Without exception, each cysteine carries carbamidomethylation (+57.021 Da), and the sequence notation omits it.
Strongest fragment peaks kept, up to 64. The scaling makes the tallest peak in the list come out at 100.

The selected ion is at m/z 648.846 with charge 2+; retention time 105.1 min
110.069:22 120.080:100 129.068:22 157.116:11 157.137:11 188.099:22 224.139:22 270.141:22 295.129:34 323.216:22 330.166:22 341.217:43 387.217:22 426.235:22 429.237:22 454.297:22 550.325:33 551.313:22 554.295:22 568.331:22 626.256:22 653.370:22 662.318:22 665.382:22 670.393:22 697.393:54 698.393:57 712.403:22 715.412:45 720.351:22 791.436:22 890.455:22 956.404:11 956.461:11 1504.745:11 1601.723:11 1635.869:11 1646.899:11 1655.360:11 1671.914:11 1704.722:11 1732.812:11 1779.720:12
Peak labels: 295.129 y2 +FE; 956.461 y8; 341.217 b3 +QIV; 454.297 b4 +L; 715.412 b6 +NF; 224.139 b2-H2O; 551.313 b5-NH3; 697.393 b6-H2O; 698.393 b6-NH3; 120.080 immonium F
Matches:
#1 QIVLNFISSFE (0.90)
Mods: none
Matched intensity: 41%
Bond coverage: 4 of 10
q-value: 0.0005
Organism: Cyprinus carpio
Neutral mass: 1295.677 Da
Residues the ladder does not order: Q1-V3, N5-F6, I7-S9, F10-E11

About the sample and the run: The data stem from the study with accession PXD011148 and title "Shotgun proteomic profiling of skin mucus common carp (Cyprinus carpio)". Biological source: Cyprinus carpio. The study examines how common carp skin mucus proteins change after exposure to the ciliate parasite Ichthyophthirius multifiliis. Fish were exposed by cohabitation with naturally infected gourami, and their skin mucus was sampled at 1 and 9 days post-exposure, alongside non-exposed controls (3 fish per group). Conditions of this sample: material: skin mucus; treatment: Ichthyophthirius multifiliis exposure by cohabitation; time: 1 day post-exposure; group: exposed 1 day. The sample was digested using trypsin. Data acquired on TripleTOF 5600.